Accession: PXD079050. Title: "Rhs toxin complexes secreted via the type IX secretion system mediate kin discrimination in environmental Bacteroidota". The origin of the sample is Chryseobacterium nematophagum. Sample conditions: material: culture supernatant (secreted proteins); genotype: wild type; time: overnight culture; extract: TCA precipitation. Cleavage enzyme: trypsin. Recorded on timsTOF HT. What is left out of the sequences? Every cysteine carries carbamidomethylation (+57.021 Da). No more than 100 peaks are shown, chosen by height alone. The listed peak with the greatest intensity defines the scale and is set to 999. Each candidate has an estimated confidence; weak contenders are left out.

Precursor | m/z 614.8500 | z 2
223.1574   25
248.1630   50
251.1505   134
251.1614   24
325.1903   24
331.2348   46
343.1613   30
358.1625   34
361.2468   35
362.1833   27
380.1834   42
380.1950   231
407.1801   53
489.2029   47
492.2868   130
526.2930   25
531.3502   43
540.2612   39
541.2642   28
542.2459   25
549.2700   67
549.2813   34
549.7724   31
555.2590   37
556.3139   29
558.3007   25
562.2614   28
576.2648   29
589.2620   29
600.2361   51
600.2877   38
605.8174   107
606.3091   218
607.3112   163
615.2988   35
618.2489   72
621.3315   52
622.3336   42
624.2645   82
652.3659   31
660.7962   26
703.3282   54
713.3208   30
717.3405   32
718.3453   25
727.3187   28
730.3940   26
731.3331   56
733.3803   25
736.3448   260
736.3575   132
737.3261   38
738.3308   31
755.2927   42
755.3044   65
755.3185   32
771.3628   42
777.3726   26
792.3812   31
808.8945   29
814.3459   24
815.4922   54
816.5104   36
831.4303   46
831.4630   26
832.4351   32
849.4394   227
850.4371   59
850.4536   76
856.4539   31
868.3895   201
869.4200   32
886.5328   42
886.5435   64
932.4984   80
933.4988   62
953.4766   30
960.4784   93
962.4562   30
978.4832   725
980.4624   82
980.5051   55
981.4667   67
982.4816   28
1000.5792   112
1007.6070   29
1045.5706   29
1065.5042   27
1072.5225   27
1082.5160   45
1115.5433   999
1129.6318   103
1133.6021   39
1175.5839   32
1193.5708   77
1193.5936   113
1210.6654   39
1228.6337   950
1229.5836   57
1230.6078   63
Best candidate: VENAGNLSIAIK (confidence 0.90)
PTMs: none
Theoretical neutral mass: 1227.6823 Da
Explained intensity: 7%
Cleavages seen: 6 of 11
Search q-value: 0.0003
Measured neutral mass: 1227.685 Da
Order taken from the database: G5-L7, S8-I9, A10-K12
Peak identities: 331.23: y(3) | 343.16: b(3) | 492.29: y(10)-NH3(2+) | 531.35: y(5) | 556.31: y(11)-H2O(2+) | 815.49: y(8) | 886.53: y(9) | 1000.58: y(10) | 1129.63: y(11)